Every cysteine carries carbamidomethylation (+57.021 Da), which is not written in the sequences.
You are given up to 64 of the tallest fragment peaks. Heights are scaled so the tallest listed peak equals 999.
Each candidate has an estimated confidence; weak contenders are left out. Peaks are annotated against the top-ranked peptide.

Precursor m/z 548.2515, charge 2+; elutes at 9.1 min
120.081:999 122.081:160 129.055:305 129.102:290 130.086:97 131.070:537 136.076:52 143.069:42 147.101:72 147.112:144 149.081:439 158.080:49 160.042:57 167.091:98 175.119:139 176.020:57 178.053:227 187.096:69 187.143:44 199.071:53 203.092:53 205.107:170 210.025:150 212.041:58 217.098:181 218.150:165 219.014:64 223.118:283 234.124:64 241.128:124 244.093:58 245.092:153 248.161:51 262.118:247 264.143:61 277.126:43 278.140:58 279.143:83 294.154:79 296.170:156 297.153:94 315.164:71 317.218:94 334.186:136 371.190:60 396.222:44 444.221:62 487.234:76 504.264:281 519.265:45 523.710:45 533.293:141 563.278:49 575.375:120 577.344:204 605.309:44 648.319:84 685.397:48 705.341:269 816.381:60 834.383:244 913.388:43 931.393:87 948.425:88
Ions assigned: imm F = 120.081, y1-H2O = 129.102, y1-NH3 = 130.086, y1 = 147.112, y2 = 218.150, a2 = 234.124, b2-NH3 = 245.092, b2 = 262.118, y3 = 317.218, y5 = 533.293, y6 = 648.319, y7 = 705.341, y8 = 834.383, y9 = 948.425
Best candidate: FNEGDSEVAK (prob. 0.99)
Modifications: none; Formula: C46H70N12O19; Bond coverage: 8 of 9; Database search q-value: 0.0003; From protein: Isoform Beta of E3 ubiquitin-protein ligase TRIM33 (Trim33, Q99PP7-2); Organism: Mus musculus

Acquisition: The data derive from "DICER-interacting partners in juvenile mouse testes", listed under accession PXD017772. Sample: Mus musculus. Sample details: material: testis lysate; time: 17-18 days postpartum; treatment: anti-DICER immunoprecipitation; extract: immunoprecipitate, on-bead trypsin digest. Digest: trypsin. How were the spectra acquired? On Q Exactive HF-X, using HCD.